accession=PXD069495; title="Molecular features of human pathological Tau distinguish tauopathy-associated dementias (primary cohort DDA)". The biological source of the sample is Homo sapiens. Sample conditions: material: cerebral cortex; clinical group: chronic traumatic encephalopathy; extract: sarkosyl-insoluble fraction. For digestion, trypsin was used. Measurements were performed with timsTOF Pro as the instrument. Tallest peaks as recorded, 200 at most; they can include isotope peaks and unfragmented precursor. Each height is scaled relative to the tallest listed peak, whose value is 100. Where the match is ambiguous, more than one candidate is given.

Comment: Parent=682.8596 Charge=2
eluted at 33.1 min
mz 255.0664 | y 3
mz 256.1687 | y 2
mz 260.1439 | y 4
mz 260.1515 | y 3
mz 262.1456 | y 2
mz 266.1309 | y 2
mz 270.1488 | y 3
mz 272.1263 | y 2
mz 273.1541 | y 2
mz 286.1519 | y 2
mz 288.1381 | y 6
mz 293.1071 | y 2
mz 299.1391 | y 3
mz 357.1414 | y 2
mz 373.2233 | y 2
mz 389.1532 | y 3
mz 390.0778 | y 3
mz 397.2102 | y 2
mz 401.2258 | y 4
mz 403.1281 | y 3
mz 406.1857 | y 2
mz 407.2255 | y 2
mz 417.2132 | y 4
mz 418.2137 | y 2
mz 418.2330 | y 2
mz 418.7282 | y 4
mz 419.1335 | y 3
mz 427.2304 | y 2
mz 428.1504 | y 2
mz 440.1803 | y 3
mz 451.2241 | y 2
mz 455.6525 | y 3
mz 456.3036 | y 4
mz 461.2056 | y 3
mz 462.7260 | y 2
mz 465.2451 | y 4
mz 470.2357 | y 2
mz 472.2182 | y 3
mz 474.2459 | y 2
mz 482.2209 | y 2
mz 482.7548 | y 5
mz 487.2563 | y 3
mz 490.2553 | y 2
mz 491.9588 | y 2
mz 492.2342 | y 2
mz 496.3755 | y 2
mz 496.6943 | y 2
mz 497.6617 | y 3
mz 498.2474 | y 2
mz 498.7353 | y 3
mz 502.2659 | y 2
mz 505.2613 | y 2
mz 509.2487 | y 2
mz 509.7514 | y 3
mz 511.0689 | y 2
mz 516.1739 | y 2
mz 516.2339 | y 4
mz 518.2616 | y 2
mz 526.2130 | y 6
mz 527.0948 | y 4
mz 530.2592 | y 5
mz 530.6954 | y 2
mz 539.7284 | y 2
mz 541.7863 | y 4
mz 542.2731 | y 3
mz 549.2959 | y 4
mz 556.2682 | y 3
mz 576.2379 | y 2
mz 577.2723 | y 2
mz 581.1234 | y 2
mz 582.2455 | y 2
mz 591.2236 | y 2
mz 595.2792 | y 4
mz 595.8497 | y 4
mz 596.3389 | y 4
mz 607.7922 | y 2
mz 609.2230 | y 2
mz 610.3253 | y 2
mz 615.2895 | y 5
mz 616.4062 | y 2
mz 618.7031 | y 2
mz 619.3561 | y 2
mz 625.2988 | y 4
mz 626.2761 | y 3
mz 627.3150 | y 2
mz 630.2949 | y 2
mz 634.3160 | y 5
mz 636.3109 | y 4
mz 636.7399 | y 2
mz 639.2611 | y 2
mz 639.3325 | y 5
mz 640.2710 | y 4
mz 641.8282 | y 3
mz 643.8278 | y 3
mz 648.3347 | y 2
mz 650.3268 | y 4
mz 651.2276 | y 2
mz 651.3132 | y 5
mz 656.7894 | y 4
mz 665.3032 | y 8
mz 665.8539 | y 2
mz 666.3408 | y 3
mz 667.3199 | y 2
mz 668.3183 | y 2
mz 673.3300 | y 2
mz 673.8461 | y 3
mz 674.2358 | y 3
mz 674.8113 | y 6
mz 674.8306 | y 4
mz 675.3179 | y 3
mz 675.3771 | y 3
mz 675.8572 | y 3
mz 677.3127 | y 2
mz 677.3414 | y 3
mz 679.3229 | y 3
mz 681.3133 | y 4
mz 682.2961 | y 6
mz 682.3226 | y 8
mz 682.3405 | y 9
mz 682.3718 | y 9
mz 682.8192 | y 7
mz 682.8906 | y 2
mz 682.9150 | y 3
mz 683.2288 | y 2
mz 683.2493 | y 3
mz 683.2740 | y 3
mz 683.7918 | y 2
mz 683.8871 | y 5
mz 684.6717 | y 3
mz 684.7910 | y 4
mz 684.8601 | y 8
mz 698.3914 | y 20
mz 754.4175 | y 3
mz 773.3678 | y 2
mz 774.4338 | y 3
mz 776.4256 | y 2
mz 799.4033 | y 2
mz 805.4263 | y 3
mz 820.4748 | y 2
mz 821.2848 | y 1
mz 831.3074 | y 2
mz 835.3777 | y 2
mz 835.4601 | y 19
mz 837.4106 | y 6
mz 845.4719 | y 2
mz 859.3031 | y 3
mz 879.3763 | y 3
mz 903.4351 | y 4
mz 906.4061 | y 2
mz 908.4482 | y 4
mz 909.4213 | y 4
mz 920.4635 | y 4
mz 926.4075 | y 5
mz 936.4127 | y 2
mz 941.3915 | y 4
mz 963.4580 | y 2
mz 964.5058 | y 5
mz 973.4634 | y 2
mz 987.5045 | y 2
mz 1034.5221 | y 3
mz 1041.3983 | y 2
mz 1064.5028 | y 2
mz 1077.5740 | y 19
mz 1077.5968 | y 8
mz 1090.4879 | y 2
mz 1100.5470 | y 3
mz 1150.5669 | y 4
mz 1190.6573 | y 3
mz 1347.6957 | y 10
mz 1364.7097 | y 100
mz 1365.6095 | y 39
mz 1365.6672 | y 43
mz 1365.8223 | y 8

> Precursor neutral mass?
1363.705 Da = 2 × (m/z − 1.00728).

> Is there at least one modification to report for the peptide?
Yes, the peptide is modified: propionamide on C1.

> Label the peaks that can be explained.
y7 at 698.3914 | y8 at 835.4601 | y8 2+ at 418.2330 | y9 at 964.5058 | y9 2+ at 482.7548 | y10 at 1077.5740 | y11 at 1190.6573 | b2 at 288.1381 | b3 at 401.2258 | b4 at 530.2592 | b5 at 667.3199 | b8 at 909.4213 | y9-NH3 2+ at 474.2459 | a2 at 260.1439 | a3 at 373.2233 | a5 at 639.3325 | precursor-H2O 2+ at 673.8461 | precursor at 1364.7097

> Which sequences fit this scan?
- C[+71.0371]LLEHGANPALR: 0.99